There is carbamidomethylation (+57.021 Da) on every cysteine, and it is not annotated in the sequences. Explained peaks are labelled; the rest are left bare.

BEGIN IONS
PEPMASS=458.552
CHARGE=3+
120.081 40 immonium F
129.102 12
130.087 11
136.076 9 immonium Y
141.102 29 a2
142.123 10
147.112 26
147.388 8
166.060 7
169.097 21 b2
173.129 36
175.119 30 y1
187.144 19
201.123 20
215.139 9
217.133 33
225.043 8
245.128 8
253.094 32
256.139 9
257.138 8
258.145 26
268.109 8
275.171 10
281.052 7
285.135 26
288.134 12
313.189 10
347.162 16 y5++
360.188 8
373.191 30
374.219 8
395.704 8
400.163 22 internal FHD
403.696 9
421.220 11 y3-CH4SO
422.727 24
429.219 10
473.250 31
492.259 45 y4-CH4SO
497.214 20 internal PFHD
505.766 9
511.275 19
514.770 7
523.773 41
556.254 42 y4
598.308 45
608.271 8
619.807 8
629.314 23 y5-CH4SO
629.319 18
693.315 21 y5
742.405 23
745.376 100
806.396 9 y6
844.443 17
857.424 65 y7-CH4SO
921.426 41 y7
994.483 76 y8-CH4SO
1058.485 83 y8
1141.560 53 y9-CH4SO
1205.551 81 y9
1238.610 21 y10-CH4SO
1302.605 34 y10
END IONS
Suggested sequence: APFHDLHAM(ox)YR
Probability: 0.99
Explained intensity: 50%; Bond coverage: 8 of 10; Protein: Myosin heavy chain 95F isoform X1 (LOC113500466, A0A7E5W9C5); Position in protein: 706-716; Precursor neutral mass: 1372.634 Da; Stretches of unproven order: A8-Y10

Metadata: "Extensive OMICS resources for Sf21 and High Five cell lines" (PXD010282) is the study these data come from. Species in the dataset: Spodoptera frugiperda and Trichoplusia ni. The sample was digested using trypsin. Processing: isotope clusters collapsed and converted to charge 1; other peaks left as measured.